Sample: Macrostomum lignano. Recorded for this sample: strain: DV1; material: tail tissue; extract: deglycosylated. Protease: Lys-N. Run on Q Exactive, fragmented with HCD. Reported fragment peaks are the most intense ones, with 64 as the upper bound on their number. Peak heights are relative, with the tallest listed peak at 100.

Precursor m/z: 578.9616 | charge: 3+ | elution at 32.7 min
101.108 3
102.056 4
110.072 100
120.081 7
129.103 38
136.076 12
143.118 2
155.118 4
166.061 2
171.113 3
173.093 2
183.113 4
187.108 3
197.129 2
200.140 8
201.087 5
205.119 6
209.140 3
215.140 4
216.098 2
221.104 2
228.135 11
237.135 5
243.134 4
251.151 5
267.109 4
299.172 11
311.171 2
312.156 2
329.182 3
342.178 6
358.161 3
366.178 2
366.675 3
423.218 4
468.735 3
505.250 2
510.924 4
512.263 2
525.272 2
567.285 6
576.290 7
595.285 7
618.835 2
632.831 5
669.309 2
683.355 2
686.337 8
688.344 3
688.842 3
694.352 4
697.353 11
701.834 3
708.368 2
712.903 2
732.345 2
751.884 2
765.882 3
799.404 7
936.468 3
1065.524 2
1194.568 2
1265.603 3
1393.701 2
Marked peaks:
205.119: y2 +VS
342.178: y3 +H
525.272: y9++
200.140: b2 +KA
329.182: b3 +E
686.337: b6 +LED
512.263: b9++ +LHS
576.290: b10++ +Q
632.831: b11++ +L
1393.701: b12 +E
697.353: b12++
765.882: b13++ +H
187.108: y2-H2O
694.352: y6-H2O
183.113: b2-NH3
311.171: b3-H2O
312.156: b3-NH3
669.309: b6-NH3
567.285: b10-H2O++
688.344: b12-H2O++
688.842: b12-NH3++
101.108: a1
173.093: int AE-CO
201.087: int AE
209.140: int HV-CO
215.140: int EL-CO
216.098: int SQ
237.135: int HV
243.134: int EL
251.151: int LH
267.109: int EH
358.161: int LED
366.178: int DLH
102.056: imm E
110.072: imm H
Sequence: KAELEDLHSQLEHVS [99%]
Molecular formula: C74H119N21O27
Precursor error: +2.6 ppm
Bonds covered: 8 of 14
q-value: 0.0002
Neutral mass: 1733.863 Da
Residues whose order the peaks leave open: K1-A2, L4-D6, L7-S9, V14-S15